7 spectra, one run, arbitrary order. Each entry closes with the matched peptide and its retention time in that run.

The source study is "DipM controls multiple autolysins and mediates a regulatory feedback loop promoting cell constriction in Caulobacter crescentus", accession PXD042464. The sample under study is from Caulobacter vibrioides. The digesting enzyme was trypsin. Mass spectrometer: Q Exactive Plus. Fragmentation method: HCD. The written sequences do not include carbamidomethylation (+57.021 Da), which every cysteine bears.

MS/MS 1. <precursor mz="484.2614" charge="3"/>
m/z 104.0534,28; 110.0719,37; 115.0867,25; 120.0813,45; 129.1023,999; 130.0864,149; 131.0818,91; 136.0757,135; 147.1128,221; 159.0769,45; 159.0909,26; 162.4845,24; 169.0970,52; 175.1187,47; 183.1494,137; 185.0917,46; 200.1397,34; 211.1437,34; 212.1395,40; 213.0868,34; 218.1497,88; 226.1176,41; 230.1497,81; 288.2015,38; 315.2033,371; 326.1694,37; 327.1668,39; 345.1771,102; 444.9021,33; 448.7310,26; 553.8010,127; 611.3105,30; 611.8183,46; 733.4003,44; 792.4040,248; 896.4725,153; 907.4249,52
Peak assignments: 147.11 is y1 +K, 218.15 is y2 +A, 315.20 is y3 +P, 733.40 is y6 +FRD, 896.47 is y7 +Y, 448.73 is y7^2+, 553.80 is y9^2+ +PL, 611.31 is y10^2+ +D, 230.15 is b2 +TK, 345.18 is b3 +D, 129.10 is y1-H2O, 130.09 is y1-NH3, 200.14 is y2-H2O, 212.14 is b2-H2O, 327.17 is b3-H2O, 169.10 is int PA, 183.15 is int PL-CO, 185.09 is int DP-CO, 211.14 is int PL, 213.09 is int DP, 326.17 is int DPL, 792.40 is int PLYFRD, 120.08 is Imm-F, 136.08 is Imm-Y
Best candidate: TKDPLYFRDPAK (0.99)
Retention time: 22.4 min

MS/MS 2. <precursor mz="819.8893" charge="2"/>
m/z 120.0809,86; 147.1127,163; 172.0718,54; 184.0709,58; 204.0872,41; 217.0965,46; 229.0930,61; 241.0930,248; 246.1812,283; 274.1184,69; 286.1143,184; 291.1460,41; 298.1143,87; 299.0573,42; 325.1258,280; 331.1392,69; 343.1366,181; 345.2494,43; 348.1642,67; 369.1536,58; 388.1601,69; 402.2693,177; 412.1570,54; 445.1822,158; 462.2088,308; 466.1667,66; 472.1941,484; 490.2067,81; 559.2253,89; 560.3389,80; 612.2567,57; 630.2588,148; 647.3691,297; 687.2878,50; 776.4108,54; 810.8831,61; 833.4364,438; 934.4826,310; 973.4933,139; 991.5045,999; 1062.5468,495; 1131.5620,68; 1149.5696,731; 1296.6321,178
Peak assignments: 147.11 is y1 +K, 246.18 is y2 +V, 345.25 is y3 +V, 402.27 is y4 +G, 560.34 is y6 +GT, 647.37 is y7 +S, 776.41 is y8 +E, 833.44 is y9 +G, 934.48 is y10 +T, 991.50 is y11 +G, 1062.55 is y12 +A, 1149.57 is y13 +S, 1296.63 is y14 +F, 172.07 is b3 +GGG, 229.09 is b4 +G, 286.11 is b5 +G, 343.14 is b6 +G, 490.21 is b7 +F, 973.49 is y11-H2O, 1131.56 is y13-H2O, 325.13 is b6-H2O, 472.19 is b7-H2O, 559.23 is b8-H2O, 630.26 is b9-H2O, 687.29 is b10-H2O, 462.21 is a7, 810.88 is p-H2O^2+, 120.08 is Imm-F
Best candidate: GGGGGGFSAGTGESGTGVVK (0.99)
Retention time: 21.0 min

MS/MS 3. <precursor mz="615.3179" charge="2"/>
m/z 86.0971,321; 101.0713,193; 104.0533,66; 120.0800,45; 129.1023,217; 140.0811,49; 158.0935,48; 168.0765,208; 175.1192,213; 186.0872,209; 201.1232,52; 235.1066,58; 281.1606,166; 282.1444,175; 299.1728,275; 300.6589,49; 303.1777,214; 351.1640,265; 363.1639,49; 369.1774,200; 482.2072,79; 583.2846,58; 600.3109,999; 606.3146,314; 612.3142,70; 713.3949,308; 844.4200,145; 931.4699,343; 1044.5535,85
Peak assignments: 175.12 is y1 +R, 303.18 is y2 +Q, 600.31 is y5 +PAE, 300.66 is y5^2+, 713.39 is y6 +L, 931.47 is y8 +SM, 1044.55 is y9 +L, 186.09 is b2 +QG, 299.17 is b3 +L, 583.28 is y5-NH3, 168.08 is b2-H2O, 281.16 is b3-H2O, 282.14 is b3-NH3, 369.18 is b4-NH3, 612.31 is b6-H2O, 101.07 is a1, 158.09 is a2, 606.31 is p-H2O^2+, 201.12 is int LS, 86.10 is Imm-L/I, 104.05 is Imm-M
Best candidate: QGLSMLPAEQR (0.99)
Retention time: 32.6 min

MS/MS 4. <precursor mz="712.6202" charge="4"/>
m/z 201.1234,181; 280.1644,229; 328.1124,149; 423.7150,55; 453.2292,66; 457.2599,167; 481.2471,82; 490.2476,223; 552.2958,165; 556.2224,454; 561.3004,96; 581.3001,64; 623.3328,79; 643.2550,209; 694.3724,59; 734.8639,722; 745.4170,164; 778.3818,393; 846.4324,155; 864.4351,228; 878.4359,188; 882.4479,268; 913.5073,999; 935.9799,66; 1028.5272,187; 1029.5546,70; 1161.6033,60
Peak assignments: 561.30 is y4, 745.42 is y6 +AI, 913.51 is y8 +PA, 457.26 is y8^2+, 1028.53 is y9 +D, 734.86 is y13^2+, 778.38 is y14^2+ +S, 878.44 is y16^2+ +SL, 453.23 is b4, 552.30 is b5 +V, 623.33 is b6 +A, 694.37 is b7 +A, 882.45 is b9 +TS, 490.25 is b10^2+ +P, 864.44 is b9-H2O, 481.25 is b10-H2O^2+, 1161.60 is b12-H2O, 581.30 is b12-H2O^2+, 201.12 is int LS, 328.11 is int PDD, 556.22 is int PDDLD
Best candidate: IAMHVAATSPLSLSPDDLDPAAIEREK (0.99)
Retention time: 53.8 min

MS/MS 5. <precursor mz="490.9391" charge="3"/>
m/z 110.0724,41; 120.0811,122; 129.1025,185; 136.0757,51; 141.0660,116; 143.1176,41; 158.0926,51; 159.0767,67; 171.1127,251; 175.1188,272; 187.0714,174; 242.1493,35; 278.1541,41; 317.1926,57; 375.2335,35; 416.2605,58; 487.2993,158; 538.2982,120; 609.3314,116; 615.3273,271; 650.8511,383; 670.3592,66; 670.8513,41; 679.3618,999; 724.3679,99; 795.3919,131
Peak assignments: 175.12 is y1 +R, 317.19 is y3 +AA, 416.26 is y4 +V, 487.30 is y5 +A, 615.33 is y11^2+, 650.85 is y12^2+ +A, 679.36 is y13^2+ +G, 171.11 is b2 +LG, 242.15 is b3 +A, 158.09 is y1-NH3, 670.36 is y13-H2O^2+, 670.85 is y13-NH3^2+, 143.12 is a2, 141.07 is int AS-H2O, 159.08 is int AS
Best candidate: LGASEREQIAVAAR (0.99)
Retention time: 19.2 min

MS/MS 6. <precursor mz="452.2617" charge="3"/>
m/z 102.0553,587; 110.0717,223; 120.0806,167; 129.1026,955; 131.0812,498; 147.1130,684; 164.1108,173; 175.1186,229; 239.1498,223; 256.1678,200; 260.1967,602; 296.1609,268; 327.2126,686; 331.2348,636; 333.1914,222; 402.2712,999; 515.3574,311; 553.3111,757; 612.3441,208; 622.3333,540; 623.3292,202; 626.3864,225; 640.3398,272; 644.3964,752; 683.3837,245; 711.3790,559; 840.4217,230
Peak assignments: 147.11 is y1 +K, 260.20 is y2 +L, 331.23 is y3 +A, 402.27 is y4 +A, 515.36 is y5 +I, 644.40 is y6 +E, 327.21 is b3 +VRA, 164.11 is b3^2+, 553.31 is b5 +PE, 640.34 is b6 +S, 711.38 is b7 +A, 840.42 is b8 +E, 129.10 is y1-H2O, 626.39 is y6-H2O, 239.15 is b2-NH3, 120.08 is b2-NH3^2+, 622.33 is b6-H2O, 612.34 is a6, 683.38 is a7, 256.17 is int IAA, 102.06 is Imm-E
Best candidate: VRAPESAEIAALK (0.99)
Retention time: 26.8 min

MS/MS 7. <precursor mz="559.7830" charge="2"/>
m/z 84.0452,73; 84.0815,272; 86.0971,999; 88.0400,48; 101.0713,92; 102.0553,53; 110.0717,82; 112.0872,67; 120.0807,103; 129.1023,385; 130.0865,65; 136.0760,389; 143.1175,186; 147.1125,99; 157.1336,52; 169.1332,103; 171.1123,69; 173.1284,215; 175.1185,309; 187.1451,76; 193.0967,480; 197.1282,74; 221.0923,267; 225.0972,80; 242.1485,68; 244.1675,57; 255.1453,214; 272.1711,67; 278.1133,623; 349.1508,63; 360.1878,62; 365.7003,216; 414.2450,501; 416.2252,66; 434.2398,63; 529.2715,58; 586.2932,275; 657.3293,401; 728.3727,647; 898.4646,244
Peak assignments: 175.12 is y1 +R, 272.17 is y2 +P, 414.25 is y4 +AA, 529.27 is y5 +D, 586.29 is y6 +G, 657.33 is y7 +A, 728.37 is y8 +A, 898.46 is y10 +GL, 221.09 is b2 +GY, 278.11 is b3 +G, 255.15 is y2-NH3, 193.10 is a2, 143.12 is int GL-CO, 171.11 is int GL, 242.15 is int GLA, 86.10 is Imm-L/I, 88.04 is Imm-D, 112.09 is Imm-R-NH3, 136.08 is Imm-Y
Best candidate: GYGLAAGDAAPR (0.99)
Retention time: 21.9 min